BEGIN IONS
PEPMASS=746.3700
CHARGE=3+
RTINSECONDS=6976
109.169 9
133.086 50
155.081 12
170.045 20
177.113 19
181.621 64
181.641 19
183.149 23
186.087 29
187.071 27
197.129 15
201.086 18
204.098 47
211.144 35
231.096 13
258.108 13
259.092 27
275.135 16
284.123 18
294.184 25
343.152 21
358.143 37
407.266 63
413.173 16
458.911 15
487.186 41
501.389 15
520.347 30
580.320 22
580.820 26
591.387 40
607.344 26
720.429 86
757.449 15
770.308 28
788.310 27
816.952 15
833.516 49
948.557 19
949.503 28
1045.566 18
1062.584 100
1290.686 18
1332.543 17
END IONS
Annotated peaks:
y2: 204.098
y3: 275.135
b2: 211.144
b4: 407.266
b5: 520.347
b6: 591.387
b7: 720.429
b8: 833.516
b10: 1062.584
b12: 1290.686
y2-H2O: 186.087
y2-NH3: 187.071
y3-NH3: 258.108
a2: 183.149
int(PV): 197.129
int(AE): 201.086
int(ET): 231.096
int(EE): 259.092
int(PME): 358.143
int(PMEE): 487.186
int(PPVLAE): 607.344
Sequence: IPPVLAELNDPMEEAETIANA - almost certain
Modified residues: none | Calculated mass: 2236.0933 Da | Error: -2.3 ppm | Share of listed intensity explained: 59% | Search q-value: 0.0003 | Observed mass: 2236.088 Da | Specificity: one end was not made by the enzyme | Residues whose order the peaks leave open: I1-P2, P3-V4, N9-D10, P11-M12, E13-I18, N20-A21

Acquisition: The biological material was derived from Arabidopsis thaliana. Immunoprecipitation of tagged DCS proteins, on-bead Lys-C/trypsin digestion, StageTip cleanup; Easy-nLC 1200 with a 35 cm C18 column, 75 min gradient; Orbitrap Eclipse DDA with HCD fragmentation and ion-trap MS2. Experimental condition: genotype: DCS2 overexpression (YFP tag); treatment: immunoprecipitation bait DCS2 (YFP tag). The sample was digested using trypsin. The peptide ions were fragmented by HCD.